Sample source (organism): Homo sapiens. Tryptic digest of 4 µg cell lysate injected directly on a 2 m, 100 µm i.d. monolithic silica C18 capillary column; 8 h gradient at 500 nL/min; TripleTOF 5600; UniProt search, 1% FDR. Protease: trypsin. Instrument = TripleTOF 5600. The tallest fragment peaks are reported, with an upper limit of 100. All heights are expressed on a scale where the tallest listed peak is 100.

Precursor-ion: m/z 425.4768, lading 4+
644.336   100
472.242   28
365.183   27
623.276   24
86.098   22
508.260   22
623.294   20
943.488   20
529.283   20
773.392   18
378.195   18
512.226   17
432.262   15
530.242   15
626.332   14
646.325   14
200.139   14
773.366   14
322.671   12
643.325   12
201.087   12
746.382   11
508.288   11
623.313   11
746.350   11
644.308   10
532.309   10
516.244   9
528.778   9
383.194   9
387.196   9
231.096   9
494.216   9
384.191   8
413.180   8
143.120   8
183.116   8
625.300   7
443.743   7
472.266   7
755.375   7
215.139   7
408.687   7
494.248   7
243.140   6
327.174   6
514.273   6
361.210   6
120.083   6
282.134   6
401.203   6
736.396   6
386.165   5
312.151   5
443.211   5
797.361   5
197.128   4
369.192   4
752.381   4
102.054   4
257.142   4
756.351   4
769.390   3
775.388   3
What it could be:
* EAVTEILGIEPDREK, confident, 99%
Theoretical neutral mass: 1697.8836 Da
Precursor error: -3.2 ppm
Explained intensity: 48%
Bonds covered: 9 of 14
Source protein: Translin (TSN, Q15631)
Residues: 117-131
Protein's organism: Homo sapiens
Neutral mass: 1697.878 Da
Fragment assignments:
644.336 y5+
472.242 y8++
86.098 imm L/I
943.488 y8+
529.283 y4-H2O+
512.226 b5-H2O+
432.262 y3+
530.242 b5+
626.332 y5-H2O+
773.366 y6+
322.671 y5++
643.325 b6+
201.087 b2+
528.778 y9++
383.194 b4-H2O+
387.196 y6++
231.096 TE internal
443.743 y7++
755.375 y6-H2O+
401.203 b4+
102.054 a1+
756.351 y6-NH3+